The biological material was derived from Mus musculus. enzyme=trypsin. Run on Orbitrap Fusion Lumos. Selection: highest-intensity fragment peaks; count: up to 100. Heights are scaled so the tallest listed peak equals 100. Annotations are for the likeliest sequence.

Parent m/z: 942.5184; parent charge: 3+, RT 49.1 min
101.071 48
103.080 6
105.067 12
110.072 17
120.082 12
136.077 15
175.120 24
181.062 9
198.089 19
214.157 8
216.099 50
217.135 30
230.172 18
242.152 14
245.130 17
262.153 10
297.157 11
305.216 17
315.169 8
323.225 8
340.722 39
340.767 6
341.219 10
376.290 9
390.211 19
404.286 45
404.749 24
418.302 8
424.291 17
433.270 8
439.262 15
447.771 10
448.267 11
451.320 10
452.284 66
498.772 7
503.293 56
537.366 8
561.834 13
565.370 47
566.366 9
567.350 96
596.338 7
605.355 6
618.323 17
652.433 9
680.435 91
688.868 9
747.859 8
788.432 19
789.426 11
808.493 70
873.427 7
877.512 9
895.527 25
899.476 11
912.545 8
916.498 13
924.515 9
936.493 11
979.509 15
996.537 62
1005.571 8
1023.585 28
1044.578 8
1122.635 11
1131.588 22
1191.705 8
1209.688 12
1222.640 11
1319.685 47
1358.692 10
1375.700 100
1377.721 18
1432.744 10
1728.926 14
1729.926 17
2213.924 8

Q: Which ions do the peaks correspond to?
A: 175.120 y1, 262.153 y2, 390.211 y3, 503.293 y4, 618.323 y5, 788.432 y7, 916.498 y8, 1131.588 y10, 1375.700 y12, 404.286 b1, 567.350 b2, 680.435 b3, 808.493 b4, 895.527 b5, 1023.585 b6, 1209.688 b8, 877.512 b5-18, 1005.571 b6-18, 376.290 a1, 652.433 a3, 198.089 internal QS-18, 214.157 internal LQ-28, 216.099 internal QS, 217.135 internal PF-28, 242.152 internal LQ, 245.130 internal PF, 297.157 internal SQV-18, 315.169 internal SQV, 101.071 imm. Q, 120.082 imm. F, 136.077 imm. Y, 305.216 intact tag

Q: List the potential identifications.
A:
1) [TMTpro]-VYLQSQVSQIPFSQQGLDIQSR [0.90]

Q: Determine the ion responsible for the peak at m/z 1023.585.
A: m/z 1023.585 = b6; the first 6 residues (VYLQSQ), charge 1+.